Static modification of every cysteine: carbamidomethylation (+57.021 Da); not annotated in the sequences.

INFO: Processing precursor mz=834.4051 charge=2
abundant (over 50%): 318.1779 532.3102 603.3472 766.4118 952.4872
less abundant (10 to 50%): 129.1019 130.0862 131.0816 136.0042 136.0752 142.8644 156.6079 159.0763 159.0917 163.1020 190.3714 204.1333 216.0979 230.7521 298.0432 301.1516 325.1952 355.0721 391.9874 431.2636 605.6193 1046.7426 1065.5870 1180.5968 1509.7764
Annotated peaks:
- y2, 204.1333
- y3, 318.1779
- y4, 431.2636
- y5, 532.3102
- y6, 603.3472
- y7, 766.4118
- y8, 952.4872
- y9, 1065.5870
- y10, 1180.5968
- b2, 159.0763
- b3, 216.0979
- y1-H2O, 129.1019
- y1-NH3, 130.0862
- y3-NH3, 301.1516
- a2, 131.0816
- immonium Y, 136.0752
- immonium W, 159.0917
Candidate: SAGSNADLWYATINGK (very strong, 99%)
Modified residues: none
Formula: C73H110N20O25
Calculated monoisotopic mass: 1666.7951 Da
Mass error: +0.3 ppm
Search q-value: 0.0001
Protein's organism: Trichoplusia ni
Measured neutral mass: 1666.796 Da

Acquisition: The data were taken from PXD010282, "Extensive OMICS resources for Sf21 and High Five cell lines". The study covers Spodoptera frugiperda and Trichoplusia ni. Sample conditions: strain: High Five; material: cells; extract: tryptic peptides, high pH reversed-phase prefractionated; method: MaxQuant Andromeda peak list, HCD FTMS. Protease for the digest: trypsin. Charge deconvolution was applied to those fragments whose charge was readable.